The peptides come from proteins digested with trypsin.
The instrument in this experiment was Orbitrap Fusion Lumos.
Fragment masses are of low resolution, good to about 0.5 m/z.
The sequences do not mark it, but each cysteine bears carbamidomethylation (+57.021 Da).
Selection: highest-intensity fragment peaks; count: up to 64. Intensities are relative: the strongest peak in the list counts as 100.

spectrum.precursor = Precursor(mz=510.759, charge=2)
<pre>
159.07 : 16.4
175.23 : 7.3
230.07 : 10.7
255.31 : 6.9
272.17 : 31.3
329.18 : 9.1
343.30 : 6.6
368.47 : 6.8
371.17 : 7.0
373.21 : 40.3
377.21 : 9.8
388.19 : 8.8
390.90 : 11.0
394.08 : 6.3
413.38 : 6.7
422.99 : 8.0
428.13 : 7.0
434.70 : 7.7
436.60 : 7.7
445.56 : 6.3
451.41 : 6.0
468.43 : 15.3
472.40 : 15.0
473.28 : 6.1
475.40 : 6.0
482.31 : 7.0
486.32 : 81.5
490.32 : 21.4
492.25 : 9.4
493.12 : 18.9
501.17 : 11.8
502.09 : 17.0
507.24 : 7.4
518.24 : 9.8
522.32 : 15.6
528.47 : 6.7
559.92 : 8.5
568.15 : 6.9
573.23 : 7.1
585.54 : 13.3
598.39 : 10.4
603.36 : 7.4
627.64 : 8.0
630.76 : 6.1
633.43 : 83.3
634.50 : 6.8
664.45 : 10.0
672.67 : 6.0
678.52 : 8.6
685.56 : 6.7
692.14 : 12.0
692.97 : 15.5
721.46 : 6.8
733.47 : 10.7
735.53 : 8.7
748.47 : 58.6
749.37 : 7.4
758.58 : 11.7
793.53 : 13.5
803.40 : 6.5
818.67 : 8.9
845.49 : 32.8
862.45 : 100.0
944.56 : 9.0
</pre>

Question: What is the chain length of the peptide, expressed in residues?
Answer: It contains 9 residues.

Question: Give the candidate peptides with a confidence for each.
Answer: SANDFLTPR [firm]

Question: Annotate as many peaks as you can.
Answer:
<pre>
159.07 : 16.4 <b2>
175.23 : 7.3 <y1>
230.07 : 10.7 <unassigned>
255.31 : 6.9 <unassigned>
272.17 : 31.3 <y2>
329.18 : 9.1 <unassigned>
343.30 : 6.6 <unassigned>
368.47 : 6.8 <unassigned>
371.17 : 7.0 <b4-NH3>
373.21 : 40.3 <y3>
377.21 : 9.8 <unassigned>
388.19 : 8.8 <b4>
390.90 : 11.0 <unassigned>
394.08 : 6.3 <unassigned>
413.38 : 6.7 <unassigned>
422.99 : 8.0 <unassigned>
428.13 : 7.0 <unassigned>
434.70 : 7.7 <unassigned>
436.60 : 7.7 <unassigned>
445.56 : 6.3 <unassigned>
451.41 : 6.0 <unassigned>
468.43 : 15.3 <unassigned>
472.40 : 15.0 <unassigned>
473.28 : 6.1 <unassigned>
475.40 : 6.0 <unassigned>
482.31 : 7.0 <unassigned>
486.32 : 81.5 <y4>
490.32 : 21.4 <unassigned>
492.25 : 9.4 <unassigned>
493.12 : 18.9 <unassigned>
501.17 : 11.8 <unassigned>
502.09 : 17.0 <unassigned>
507.24 : 7.4 <a5>
518.24 : 9.8 <b5-NH3>
522.32 : 15.6 <unassigned>
528.47 : 6.7 <unassigned>
559.92 : 8.5 <unassigned>
568.15 : 6.9 <unassigned>
573.23 : 7.1 <unassigned>
585.54 : 13.3 <unassigned>
598.39 : 10.4 <unassigned>
603.36 : 7.4 <unassigned>
627.64 : 8.0 <unassigned>
630.76 : 6.1 <unassigned>
633.43 : 83.3 <y5>
634.50 : 6.8 <y5 M+1>
664.45 : 10.0 <unassigned>
672.67 : 6.0 <unassigned>
678.52 : 8.6 <unassigned>
685.56 : 6.7 <unassigned>
692.14 : 12.0 <unassigned>
692.97 : 15.5 <unassigned>
721.46 : 6.8 <a7>
733.47 : 10.7 <unassigned>
735.53 : 8.7 <unassigned>
748.47 : 58.6 <y6>
749.37 : 7.4 <b7>
758.58 : 11.7 <unassigned>
793.53 : 13.5 <unassigned>
803.40 : 6.5 <unassigned>
818.67 : 8.9 <unassigned>
845.49 : 32.8 <unassigned>
862.45 : 100.0 <y7>
944.56 : 9.0 <unassigned>
</pre>

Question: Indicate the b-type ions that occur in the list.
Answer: b2, b4 and b7.